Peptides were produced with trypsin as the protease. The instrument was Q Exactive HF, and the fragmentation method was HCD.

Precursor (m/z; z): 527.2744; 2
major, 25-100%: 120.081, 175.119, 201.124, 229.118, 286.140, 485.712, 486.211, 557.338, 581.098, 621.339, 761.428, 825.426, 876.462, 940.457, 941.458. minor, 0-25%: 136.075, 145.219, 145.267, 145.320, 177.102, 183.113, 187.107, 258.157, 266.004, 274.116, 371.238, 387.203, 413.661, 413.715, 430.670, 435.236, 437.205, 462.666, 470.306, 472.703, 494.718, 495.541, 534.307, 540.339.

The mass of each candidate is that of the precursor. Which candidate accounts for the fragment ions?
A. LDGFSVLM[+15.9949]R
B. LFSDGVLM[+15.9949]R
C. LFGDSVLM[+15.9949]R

A
The b and y ions that match come to 8 for A, 4 for B and 5 for C.

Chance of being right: 0.99
Ion assignments: 120.081: imm(F); 175.119: y1; 201.124: a2; 229.118: b2; 258.157: y2-CH4SO; 286.140: b3; 371.238: y3-CH4SO; 435.236: y3; 470.306: y4-CH4SO; 534.307: y4; 557.338: y5-CH4SO; 621.339: y5; 761.428: y7-CH4SO; 825.426: y7; 876.462: y8-CH4SO; 940.457: y8; 941.458: y8 M+1